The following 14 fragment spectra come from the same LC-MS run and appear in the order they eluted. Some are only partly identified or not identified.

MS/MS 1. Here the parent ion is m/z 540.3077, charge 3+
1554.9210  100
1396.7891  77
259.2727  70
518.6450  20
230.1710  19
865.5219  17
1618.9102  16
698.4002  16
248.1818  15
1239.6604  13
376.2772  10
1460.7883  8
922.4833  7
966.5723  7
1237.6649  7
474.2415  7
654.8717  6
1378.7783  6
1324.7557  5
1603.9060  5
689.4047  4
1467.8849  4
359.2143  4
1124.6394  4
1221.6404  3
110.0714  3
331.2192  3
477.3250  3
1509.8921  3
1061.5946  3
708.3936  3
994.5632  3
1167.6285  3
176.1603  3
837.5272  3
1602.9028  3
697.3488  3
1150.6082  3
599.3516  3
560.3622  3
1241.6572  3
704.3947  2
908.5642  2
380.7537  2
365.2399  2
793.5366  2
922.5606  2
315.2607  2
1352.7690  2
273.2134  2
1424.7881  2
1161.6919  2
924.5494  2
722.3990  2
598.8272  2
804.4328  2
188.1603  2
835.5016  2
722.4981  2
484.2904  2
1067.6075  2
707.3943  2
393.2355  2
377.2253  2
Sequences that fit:
* [+229.1629]-YK[+229.1629]DEM[+15.9949]TK[+229.1629] isolated at M+1 (0.75)
* none of these (0.25)
Neutral mass: 1617.901 Da (M+1 peak)
Peak identities:
y1: 376.2772
y2: 477.3250
b1: 393.2355
b3: 865.5219
b4: 994.5632
y3-CH4SO: 560.3622
y4-CH4SO: 689.4047
y5-CH4SO: 804.4328
y6-CH4SO: 1161.6919
a1: 365.2399
a2: 722.4981
a3: 837.5272
a4: 966.5723
prec-CH4SO 3+: 518.6450
whole tag: 230.1710

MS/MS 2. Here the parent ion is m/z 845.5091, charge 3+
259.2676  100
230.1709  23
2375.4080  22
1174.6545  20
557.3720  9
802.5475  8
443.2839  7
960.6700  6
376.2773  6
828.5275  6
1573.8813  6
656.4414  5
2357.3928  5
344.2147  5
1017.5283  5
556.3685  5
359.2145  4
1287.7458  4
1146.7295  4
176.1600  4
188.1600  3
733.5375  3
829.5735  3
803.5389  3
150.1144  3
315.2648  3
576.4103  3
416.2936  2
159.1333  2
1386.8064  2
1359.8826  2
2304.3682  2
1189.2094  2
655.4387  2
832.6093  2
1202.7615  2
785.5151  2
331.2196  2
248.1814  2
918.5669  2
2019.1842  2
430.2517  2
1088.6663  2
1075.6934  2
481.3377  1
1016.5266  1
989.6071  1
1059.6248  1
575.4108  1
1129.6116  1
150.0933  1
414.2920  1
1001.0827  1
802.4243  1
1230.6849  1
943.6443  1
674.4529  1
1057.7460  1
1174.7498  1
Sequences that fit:
* [+229.1629]-EAGK[+229.1629]TNDLVADQVK[+229.1629]K[+229.1629] isolated at M+2 (0.99)
Mods: a TMT 6/10/11-plex tag on the N-terminus, a TMT 6/10/11-plex tag on K4, a TMT 6/10/11-plex tag on K14 and a TMT 6/10/11-plex tag on K15 | Formula: C100[13C]16H198N24[15N]4O33 | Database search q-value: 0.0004 | Protein match: Triosephosphate isomerase (tpiA, P27876) | Neutral mass: 2533.505 Da (M+2 peak) | Order not shown by the fragments: G3-N6
Peak identities:
y1: 376.2773
y2: 733.5375
y3: 832.6093
y4: 960.6700
y5: 1075.6934
y6: 1146.7295
b1: 359.2145
b2: 430.2517
b6: 1059.6248
b7: 1174.6545
b8: 1287.7458
b9: 1386.8064
y4-NH3: 943.6443
a1: 331.2196
whole tag: 230.1709

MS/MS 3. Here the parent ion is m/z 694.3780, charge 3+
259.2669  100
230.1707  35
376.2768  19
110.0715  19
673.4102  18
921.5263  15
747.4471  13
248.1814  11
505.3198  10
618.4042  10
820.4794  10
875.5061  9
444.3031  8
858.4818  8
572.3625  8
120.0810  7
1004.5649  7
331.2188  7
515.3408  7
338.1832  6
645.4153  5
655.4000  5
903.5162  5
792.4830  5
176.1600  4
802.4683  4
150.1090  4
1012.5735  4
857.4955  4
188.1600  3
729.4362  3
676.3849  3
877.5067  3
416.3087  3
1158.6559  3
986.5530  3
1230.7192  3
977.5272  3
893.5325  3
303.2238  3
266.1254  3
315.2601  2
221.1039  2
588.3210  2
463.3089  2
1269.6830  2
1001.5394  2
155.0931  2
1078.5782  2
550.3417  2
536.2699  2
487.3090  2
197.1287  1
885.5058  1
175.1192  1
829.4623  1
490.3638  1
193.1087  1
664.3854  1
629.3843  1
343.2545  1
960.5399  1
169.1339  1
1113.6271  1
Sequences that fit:
* [+229.1629]-TIAGTFTM[+15.9949]HQELEK[+229.1629] isolated at M+1 (0.99)
Mods: a TMT 6/10/11-plex tag on the N-terminus, oxidation on M8 and a TMT 6/10/11-plex tag on K14 | Formula: C86[13C]8H152N20[15N]2O28S | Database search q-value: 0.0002 | Protein match: 8-amino-7-oxononanoate synthase 1 (kbl, O31777) | Neutral mass: 2080.112 Da (M+1 peak) | Order not shown by the fragments: none
Peak identities:
y1: 376.2768
y2: 505.3198
y3: 618.4042
y4: 747.4471
y5: 875.5061
y6: 1012.5735
b1: 331.2188
b2: 444.3031
b3: 515.3408
b4: 572.3625
b5: 673.4102
b6: 820.4794
b7: 921.5263
y2-H2O: 487.3090
y4-H2O: 729.4362
y5-H2O: 857.4955
y5-NH3: 858.4818
b5-H2O: 655.4000
b6-H2O: 802.4683
b7-H2O: 903.5162
b8-CH4SO: 1004.5649
b10-CH4SO: 1269.6830
a1: 303.2238
a2: 416.3087
a5: 645.4153
a6: 792.4830
a7: 893.5325
internal-HQ: 266.1254
imm H: 110.0715
imm F: 120.0810
whole tag: 230.1707

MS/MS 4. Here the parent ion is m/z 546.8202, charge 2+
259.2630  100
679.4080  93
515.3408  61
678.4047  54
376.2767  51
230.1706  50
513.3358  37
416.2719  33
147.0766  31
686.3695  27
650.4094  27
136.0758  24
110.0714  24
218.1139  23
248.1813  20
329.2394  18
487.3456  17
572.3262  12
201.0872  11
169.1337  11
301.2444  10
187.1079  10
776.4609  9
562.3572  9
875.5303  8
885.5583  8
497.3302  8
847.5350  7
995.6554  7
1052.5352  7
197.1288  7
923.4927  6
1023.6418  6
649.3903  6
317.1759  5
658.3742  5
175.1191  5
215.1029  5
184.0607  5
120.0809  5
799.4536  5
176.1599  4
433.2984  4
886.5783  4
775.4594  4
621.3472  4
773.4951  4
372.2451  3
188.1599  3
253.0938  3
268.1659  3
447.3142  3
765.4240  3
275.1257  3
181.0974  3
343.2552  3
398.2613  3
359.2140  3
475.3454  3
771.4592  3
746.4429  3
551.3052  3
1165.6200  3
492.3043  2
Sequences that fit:
* [+229.1629]-VSVYPVAQ isolated at M+1 (0.99)
Mods: a TMT 6/10/11-plex tag on the N-terminus | Formula: C48[13C]4H83N10[15N]O14 | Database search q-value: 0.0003 | Protein match: Large ribosomal subunit protein bL27 (rpmA, P05657) | Neutral mass: 1091.626 Da (M+1 peak) | Order not shown by the fragments: none
Peak identities:
y1: 147.0766
y2: 218.1139
b1: 329.2394
b2: 416.2719
b3: 515.3408
b4: 678.4047
b5: 775.4594
y2-NH3: 201.0872
b2-H2O: 398.2613
b3-H2O: 497.3302
a1: 301.2444
a3: 487.3456
a4: 650.4094
internal-PVA: 268.1659
imm Y: 136.0758
whole tag: 230.1706
b4 13C: 679.4080
b5 13C: 776.4609

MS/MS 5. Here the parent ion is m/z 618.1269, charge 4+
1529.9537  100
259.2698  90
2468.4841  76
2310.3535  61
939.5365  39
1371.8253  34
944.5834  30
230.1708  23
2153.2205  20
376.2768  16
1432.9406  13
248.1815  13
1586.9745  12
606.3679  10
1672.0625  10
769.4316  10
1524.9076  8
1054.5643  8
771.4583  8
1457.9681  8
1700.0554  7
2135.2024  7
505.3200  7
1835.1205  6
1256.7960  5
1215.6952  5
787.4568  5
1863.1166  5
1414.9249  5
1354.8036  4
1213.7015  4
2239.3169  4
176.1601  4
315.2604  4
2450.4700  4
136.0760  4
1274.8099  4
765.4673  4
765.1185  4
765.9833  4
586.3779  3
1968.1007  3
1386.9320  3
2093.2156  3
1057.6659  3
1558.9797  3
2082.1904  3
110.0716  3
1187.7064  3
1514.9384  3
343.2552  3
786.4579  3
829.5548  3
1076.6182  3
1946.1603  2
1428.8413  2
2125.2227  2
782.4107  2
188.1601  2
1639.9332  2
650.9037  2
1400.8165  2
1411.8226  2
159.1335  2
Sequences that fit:
* [+229.1629]-IK[+229.1629]EDIK[+229.1629]N[+0.9840]GIYTEK[+229.1629] isolated at M+1 (0.90)
Mods: a TMT 6/10/11-plex tag on the N-terminus, a TMT 6/10/11-plex tag on K2, a TMT 6/10/11-plex tag on K6, deamidation on N7 and a TMT 6/10/11-plex tag on K13 | Formula: C101[13C]16H194N20[15N]4O32 | Protein match: Uncharacterized HTH-type transcriptional regulator YmfC (ymfC, O31761) | Neutral mass: 2468.478 Da (M+1 peak) | Order not shown by the fragments: K2-E3
Peak identities:
y1: 376.2768
y2: 505.3200
y3: 606.3679
y4: 769.4316
y6: 939.5365
y7: 1054.5643
y8: 1411.8226
y9: 1524.9076
y10: 1639.9332
b1: 343.2552
b3: 829.5548
b4: 944.5834
b5: 1057.6659
b6: 1414.9249
b7: 1529.9537
b8: 1586.9745
b9: 1700.0554
b10: 1863.1166
b12: 2093.2156
b11-H2O: 1946.1603
a1: 315.2604
a6: 1386.9320
a8: 1558.9797
a9: 1672.0625
a10: 1835.1205
prec: 2468.4841
internal-DIK[+229.1629]: 586.3779
imm Y: 136.0760
whole tag: 230.1708

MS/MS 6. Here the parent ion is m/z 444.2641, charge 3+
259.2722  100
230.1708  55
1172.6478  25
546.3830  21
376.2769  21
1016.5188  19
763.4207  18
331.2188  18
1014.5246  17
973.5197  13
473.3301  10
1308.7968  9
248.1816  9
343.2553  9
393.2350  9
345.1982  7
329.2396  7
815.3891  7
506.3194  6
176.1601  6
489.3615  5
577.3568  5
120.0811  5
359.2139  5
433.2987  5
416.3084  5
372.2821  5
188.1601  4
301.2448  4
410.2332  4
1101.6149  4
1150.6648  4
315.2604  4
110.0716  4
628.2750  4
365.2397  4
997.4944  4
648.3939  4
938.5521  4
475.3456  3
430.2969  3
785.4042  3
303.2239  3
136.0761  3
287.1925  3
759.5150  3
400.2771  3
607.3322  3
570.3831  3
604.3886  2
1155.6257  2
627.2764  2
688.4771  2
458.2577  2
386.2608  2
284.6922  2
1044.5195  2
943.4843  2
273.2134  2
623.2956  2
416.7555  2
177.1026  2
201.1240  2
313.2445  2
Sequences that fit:
* [+229.1629]-YLAADLGK[+229.1629] plus a sodium ion in place of a proton (+21.982 Da), site not determined (0.90)
Protein match: Enoyl-[acyl-carrier-protein] reductase [NADH] FabI (fabI, P54616) | Neutral mass: 1329.770 Da
Peak identities:
y1: 376.2769
y2: 433.2987
y3: 546.3830
y7: 938.5521
b1: 393.2350
b2: 506.3194
b3: 577.3568
b4: 648.3939
b5: 785.4042
a1: 365.2397
imm Y: 136.0761
whole tag: 230.1708

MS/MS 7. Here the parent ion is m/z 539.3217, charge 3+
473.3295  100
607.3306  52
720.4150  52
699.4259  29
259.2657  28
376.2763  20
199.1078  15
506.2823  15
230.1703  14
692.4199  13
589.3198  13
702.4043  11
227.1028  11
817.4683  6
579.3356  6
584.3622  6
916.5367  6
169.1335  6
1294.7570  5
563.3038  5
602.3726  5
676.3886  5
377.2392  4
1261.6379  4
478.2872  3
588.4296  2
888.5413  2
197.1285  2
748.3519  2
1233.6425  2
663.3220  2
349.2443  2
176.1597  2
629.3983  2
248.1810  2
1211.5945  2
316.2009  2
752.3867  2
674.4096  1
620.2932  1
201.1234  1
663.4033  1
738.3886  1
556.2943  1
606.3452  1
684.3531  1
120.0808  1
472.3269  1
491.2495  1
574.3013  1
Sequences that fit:
* [+229.1629]-FETIPVPEPK[+229.1629] isolated at M+1 (0.99)
Mods: a TMT 6/10/11-plex tag on the N-terminus and a TMT 6/10/11-plex tag on K10 | Formula: C71[13C]8H125N13[15N]2O20 | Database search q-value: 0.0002 | Protein match: Putative NADP-dependent oxidoreductase YfmJ (yfmJ, O34812) | Neutral mass: 1614.943 Da (M+1 peak) | Order not shown by the fragments: none
Peak identities:
y1: 376.2763
y2: 473.3295
y3: 602.3726
y4: 699.4259
b1: 377.2392
b2: 506.2823
b3: 607.3306
b4: 720.4150
b5: 817.4683
b6: 916.5367
y3-H2O: 584.3622
b3-H2O: 589.3198
b4-H2O: 702.4043
a1: 349.2443
a2: 478.2872
a3: 579.3356
a4: 692.4199
a6: 888.5413
internal-PV-CO: 169.1335
internal-PV: 197.1285
internal-PE-CO: 199.1078
internal-PE: 227.1028
imm F: 120.0808
whole tag: 230.1703

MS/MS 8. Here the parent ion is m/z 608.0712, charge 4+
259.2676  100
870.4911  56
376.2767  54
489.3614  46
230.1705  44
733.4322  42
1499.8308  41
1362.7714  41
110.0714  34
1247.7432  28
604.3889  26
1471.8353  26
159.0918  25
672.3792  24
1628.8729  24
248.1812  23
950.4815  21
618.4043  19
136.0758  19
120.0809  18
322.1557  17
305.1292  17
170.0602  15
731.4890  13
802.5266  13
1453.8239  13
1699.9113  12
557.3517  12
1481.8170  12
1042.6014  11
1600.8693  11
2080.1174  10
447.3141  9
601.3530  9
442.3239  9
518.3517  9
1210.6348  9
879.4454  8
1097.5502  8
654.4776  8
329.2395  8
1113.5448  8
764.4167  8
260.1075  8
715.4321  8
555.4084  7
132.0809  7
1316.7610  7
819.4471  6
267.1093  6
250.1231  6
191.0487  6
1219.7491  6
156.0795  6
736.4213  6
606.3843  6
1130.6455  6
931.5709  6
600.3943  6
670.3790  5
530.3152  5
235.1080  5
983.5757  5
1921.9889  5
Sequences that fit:
* WYAGK[+229.1629]DYADFLHEDLK[+229.1629] (0.99)
Mods: a TMT 6/10/11-plex tag on K5 and a TMT 6/10/11-plex tag on K16 | Formula: C109[13C]8H167N23[15N]2O31 | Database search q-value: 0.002 | Protein match: Small ribosomal subunit protein uS3 (rpsC, P21465) | Neutral mass: 2428.256 Da | Order not shown by the fragments: W1-Y2, A3-D9
Peak identities:
y1: 376.2767
y2: 489.3614
y3: 604.3889
y4: 733.4322
y5: 870.4911
y6: 983.5757
y7: 1130.6455
y14: 2080.1174
a2: 322.1557
internal-GK[+229.1629]D: 530.3152
internal-AGK[+229.1629]D: 601.3530
imm H: 110.0714
imm F: 120.0809
imm Y: 136.0758
imm W: 159.0918
whole tag: 230.1705

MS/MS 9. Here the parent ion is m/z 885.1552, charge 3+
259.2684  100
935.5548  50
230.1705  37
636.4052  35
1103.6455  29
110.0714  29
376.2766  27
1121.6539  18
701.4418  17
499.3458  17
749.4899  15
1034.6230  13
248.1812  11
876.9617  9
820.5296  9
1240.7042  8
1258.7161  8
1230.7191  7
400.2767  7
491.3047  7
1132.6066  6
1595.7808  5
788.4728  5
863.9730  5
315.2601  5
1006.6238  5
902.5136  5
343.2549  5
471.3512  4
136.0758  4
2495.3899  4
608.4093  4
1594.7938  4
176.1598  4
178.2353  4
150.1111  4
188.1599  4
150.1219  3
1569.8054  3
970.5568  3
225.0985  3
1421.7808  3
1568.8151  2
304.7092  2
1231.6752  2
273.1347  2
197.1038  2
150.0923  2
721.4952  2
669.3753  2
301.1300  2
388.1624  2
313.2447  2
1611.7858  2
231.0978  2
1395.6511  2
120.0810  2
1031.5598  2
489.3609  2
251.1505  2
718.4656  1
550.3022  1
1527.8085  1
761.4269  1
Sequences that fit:
* [+229.1629]-LGVHIADVSHYVTENSPIDK[+229.1629] isolated at M+1 (0.99)
Mods: a TMT 6/10/11-plex tag on the N-terminus and a TMT 6/10/11-plex tag on K20 | Formula: C113[13C]8H192N28[15N]2O36 | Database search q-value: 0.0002 | Protein match: Ribonuclease R (rnr, O32231) | Neutral mass: 2652.444 Da (M+1 peak) | Order not shown by the fragments: P17-I18
Peak identities:
y1: 376.2766
y2: 491.3047
y4: 701.4418
y5: 788.4728
y6: 902.5136
y7: 1031.5598
y8: 1132.6066
y9: 1231.6752
b1: 343.2549
b2: 400.2767
b3: 499.3458
b4: 636.4052
b5: 749.4899
b6: 820.5296
b7: 935.5548
b8: 1034.6230
b9: 1121.6539
b10: 1258.7161
b11: 1421.7808
b9-H2O: 1103.6455
b10-H2O: 1240.7042
a1: 315.2601
a3: 471.3512
a4: 608.4093
a5: 721.4952
a8: 1006.6238
a10: 1230.7191
internal-SH-CO: 197.1038
internal-SH: 225.0985
internal-TE: 231.0978
internal-HI: 251.1505
internal-HY-CO: 273.1347
internal-HY: 301.1300
internal-SHY: 388.1624
imm H: 110.0714
imm Y: 136.0758
whole tag: 230.1705

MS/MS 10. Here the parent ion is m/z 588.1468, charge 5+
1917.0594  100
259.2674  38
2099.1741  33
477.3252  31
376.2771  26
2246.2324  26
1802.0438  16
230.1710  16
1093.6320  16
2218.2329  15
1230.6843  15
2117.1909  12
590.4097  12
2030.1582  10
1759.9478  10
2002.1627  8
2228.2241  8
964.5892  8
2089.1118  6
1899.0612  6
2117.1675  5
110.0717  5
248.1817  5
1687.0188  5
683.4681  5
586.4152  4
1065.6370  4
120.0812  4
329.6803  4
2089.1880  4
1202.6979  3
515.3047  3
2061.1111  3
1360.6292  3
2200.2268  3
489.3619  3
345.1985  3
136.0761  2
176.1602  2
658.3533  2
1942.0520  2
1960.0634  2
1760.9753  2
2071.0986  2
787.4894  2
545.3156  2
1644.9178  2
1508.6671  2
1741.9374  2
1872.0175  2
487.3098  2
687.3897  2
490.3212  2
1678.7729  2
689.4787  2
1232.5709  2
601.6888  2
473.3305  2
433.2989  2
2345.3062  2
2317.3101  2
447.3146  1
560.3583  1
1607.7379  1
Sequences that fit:
* [+229.1629]-TK[+229.1629]FEEHVK[+229.1629]DDISEVITK[+229.1629] isolated at M+2 (0.99)
Mods: a TMT 6/10/11-plex tag on the N-terminus, a TMT 6/10/11-plex tag on K2, a TMT 6/10/11-plex tag on K8 and a TMT 6/10/11-plex tag on K17 | Formula: C121[13C]16H224N26[15N]4O39 | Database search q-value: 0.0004 | Protein match: Sporulation membrane protein YtrI (ytrI, O34460) | Neutral mass: 2935.698 Da (M+2 peak) | Order not shown by the fragments: T1-E4, V7-K8
Peak identities:
y1: 376.2771
y2: 477.3252
y3: 590.4097
y4: 689.4787
b4: 964.5892
b5: 1093.6320
b6: 1230.6843
b8: 1687.0188
b9: 1802.0438
b10: 1917.0594
b11: 2030.1582
b12: 2117.1909
b13: 2246.2324
b14: 2345.3062
b10-H2O: 1899.0612
b12-H2O: 2099.1741
b13-H2O: 2228.2241
a5: 1065.6370
a6: 1202.6979
a11: 2002.1627
a12: 2089.1880
a13: 2218.2329
a14: 2317.3101
internal-VK[+229.1629]DD: 687.3897
imm H: 110.0717
imm F: 120.0812
whole tag: 230.1710

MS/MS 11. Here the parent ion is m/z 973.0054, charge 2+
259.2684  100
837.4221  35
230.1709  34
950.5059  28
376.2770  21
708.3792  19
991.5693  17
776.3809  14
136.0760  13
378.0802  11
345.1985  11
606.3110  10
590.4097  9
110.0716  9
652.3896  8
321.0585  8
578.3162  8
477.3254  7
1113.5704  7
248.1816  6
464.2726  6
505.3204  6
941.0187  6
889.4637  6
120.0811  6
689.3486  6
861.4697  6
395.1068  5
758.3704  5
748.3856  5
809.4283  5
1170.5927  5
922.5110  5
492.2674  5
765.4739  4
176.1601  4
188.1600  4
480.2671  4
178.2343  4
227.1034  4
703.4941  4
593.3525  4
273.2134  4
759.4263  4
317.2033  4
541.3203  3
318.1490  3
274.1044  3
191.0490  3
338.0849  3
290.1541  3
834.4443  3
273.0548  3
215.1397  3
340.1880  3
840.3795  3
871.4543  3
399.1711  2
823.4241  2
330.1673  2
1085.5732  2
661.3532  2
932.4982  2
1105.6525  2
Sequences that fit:
* [+229.1629]-DFNM[+15.9949]SIPEIFEK[+229.1629] isolated at M+1 (0.90)
Mods: a TMT 6/10/11-plex tag on the N-terminus, oxidation on M4 and a TMT 6/10/11-plex tag on K12 | Formula: C83[13C]8H140N16[15N]2O26S | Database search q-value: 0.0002 | Protein match: Shikimate kinase (aroK, P37944) | Neutral mass: 1943.996 Da (M+1 peak) | Order not shown by the fragments: M4-S5, P7-E8
Peak identities:
y1: 376.2770
y2: 505.3204
y3: 652.3896
y4: 765.4739
y6: 991.5693
b1: 345.1985
b2: 492.2674
b3: 606.3110
b5: 840.3795
y9-NH3 2+: 661.3532
b4-CH4SO: 689.3486
b5-CH4SO: 776.3809
b6-CH4SO: 889.4637
a1: 317.2033
a2: 464.2726
a3: 578.3162
internal-IPE: 340.1880
imm F: 120.0811
whole tag: 230.1709

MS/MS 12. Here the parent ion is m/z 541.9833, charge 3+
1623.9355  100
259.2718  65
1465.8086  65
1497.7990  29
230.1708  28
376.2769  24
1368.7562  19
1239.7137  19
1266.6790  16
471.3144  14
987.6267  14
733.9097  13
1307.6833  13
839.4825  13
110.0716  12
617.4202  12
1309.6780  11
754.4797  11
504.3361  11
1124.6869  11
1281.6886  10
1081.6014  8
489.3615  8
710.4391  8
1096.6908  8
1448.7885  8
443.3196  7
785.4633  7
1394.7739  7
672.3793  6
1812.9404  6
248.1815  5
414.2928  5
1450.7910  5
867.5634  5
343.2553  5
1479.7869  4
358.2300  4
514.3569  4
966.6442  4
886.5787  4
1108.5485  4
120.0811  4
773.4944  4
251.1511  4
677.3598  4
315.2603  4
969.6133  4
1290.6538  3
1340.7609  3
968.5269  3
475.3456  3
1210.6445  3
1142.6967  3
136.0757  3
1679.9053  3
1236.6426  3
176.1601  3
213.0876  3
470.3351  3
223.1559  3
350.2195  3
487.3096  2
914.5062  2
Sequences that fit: unidentified
Neutral mass: 1622.928 Da

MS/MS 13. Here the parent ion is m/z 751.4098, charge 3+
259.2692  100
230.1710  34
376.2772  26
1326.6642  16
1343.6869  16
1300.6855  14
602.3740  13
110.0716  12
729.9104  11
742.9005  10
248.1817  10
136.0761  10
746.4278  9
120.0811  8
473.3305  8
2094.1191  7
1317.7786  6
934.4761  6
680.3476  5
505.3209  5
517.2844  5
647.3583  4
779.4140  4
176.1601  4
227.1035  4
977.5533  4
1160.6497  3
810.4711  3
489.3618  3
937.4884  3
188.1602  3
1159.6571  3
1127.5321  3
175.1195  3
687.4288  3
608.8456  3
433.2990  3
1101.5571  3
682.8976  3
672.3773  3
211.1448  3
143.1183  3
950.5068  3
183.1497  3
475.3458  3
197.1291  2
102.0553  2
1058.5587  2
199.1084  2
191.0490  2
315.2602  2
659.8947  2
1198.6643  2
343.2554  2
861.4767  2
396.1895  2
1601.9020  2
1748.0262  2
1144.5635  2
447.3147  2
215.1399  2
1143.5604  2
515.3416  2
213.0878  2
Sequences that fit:
* [+229.1629]-ALEEFDARLPEVFEK[+229.1629] isolated at M+1 (0.55)
* none of these (0.45)
Neutral mass: 2251.208 Da (M+1 peak)
Peak identities:
y1: 376.2772
y2: 505.3209
y6: 977.5533
y9: 1317.7786
b4: 672.3773
b6: 934.4761
a3: 515.3416
imm E: 102.0553
imm F: 120.0811
whole tag: 230.1710

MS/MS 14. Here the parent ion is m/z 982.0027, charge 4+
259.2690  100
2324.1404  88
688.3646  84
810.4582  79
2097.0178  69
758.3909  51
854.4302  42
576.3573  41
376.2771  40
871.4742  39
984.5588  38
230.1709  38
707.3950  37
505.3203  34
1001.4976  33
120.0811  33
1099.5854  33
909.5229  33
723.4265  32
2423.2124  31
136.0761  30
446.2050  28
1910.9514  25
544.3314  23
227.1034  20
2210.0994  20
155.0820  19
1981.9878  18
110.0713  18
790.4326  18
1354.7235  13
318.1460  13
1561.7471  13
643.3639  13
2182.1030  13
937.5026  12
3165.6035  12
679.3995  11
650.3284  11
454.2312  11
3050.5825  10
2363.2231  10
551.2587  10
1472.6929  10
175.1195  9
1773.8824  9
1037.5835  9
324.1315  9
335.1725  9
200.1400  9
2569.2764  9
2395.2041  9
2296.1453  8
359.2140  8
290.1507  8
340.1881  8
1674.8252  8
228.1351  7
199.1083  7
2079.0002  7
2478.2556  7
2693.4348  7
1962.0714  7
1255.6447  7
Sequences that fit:
* [+229.1629]-EQGVDLIDC[+57.0215]SSGALVHADINVFPGYQVSFAEK[+229.1629] isolated at M+1 (0.98)
Mods: a TMT 6/10/11-plex tag on the N-terminus, carbamidomethylation on C9 and a TMT 6/10/11-plex tag on K32 | Formula: C169[13C]8H273N41[15N]2O55S | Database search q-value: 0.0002 | Protein match: NADPH dehydrogenase (namA, P54550) | Neutral mass: 3923.982 Da (M+1 peak) | Order not shown by the fragments: Q2-V4, C9-A13, P23-Y25
Peak identities:
y1: 376.2771
y2: 505.3203
y3: 576.3573
y4: 723.4265
y5: 810.4582
y6: 909.5229
y7: 1037.5835
y10: 1354.7235
b1: 359.2140
b4: 643.3639
b5: 758.3909
b6: 871.4742
b7: 984.5588
b8: 1099.5854
b13: 1561.7471
b14: 1674.8252
b15: 1773.8824
b16: 1910.9514
b17: 1981.9878
b18: 2097.0178
b19: 2210.0994
b20: 2324.1404
b21: 2423.2124
b12-H2O: 1472.6929
b18-H2O: 2079.0002
a19: 2182.1030
a20: 2296.1453
a21: 2395.2041
internal-PG: 155.0820
internal-IN-CO: 200.1400
internal-IN: 228.1351
internal-PGY: 318.1460
internal-HAD: 324.1315
internal-PGYQ: 446.2050
imm H: 110.0713
imm F: 120.0811
imm Y: 136.0761
whole tag: 230.1709

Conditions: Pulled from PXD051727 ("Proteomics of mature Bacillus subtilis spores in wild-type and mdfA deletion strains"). The sample was taken from Bacillus subtilis PY79. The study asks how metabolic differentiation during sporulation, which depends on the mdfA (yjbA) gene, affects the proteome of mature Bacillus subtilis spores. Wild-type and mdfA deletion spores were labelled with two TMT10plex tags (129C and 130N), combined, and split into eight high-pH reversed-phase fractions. Conditions of this sample: strain: PY79; material: mature spores; extract: high pH reversed-phase peptide fraction; fraction: 4. Enzymatic digestion was performed using trypsin. The mass spectrometer was Orbitrap Fusion.